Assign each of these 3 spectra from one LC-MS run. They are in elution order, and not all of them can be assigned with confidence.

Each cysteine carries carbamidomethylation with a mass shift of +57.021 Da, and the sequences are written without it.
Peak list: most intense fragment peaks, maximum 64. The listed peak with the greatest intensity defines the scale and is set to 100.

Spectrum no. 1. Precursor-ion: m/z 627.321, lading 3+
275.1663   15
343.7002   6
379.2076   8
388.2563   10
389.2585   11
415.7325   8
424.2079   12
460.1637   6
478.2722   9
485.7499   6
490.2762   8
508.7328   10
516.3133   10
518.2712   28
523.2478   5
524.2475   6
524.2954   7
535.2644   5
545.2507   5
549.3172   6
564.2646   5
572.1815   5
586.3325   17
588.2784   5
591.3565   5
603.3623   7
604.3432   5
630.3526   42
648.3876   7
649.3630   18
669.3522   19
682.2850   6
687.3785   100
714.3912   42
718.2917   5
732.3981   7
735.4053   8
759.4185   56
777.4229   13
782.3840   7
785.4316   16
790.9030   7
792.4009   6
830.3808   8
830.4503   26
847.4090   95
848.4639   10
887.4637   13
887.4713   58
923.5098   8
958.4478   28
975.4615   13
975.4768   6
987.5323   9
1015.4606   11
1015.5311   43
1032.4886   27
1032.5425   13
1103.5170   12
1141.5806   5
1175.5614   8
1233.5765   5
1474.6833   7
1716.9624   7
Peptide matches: no reliable match

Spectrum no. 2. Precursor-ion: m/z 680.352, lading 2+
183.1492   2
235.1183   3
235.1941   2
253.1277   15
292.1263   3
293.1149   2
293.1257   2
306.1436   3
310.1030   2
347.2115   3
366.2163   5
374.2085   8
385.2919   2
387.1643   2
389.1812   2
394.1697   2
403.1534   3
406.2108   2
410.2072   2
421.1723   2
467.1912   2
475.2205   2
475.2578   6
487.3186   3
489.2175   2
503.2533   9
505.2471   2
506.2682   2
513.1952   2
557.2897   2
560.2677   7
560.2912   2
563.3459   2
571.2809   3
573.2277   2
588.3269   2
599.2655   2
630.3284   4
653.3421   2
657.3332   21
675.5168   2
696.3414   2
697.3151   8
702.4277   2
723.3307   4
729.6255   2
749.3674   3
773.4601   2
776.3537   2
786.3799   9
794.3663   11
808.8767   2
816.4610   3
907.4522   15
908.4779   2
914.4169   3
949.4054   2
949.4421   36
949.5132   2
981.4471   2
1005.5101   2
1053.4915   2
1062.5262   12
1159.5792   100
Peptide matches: unidentified

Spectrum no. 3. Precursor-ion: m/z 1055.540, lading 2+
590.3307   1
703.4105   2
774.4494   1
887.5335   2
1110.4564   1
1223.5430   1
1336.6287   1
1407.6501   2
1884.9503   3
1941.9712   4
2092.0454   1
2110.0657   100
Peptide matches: no confident match

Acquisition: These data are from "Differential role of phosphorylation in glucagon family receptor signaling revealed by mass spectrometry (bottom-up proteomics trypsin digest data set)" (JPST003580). Biological source: Homo sapiens. Protein digestion was performed with trypsin.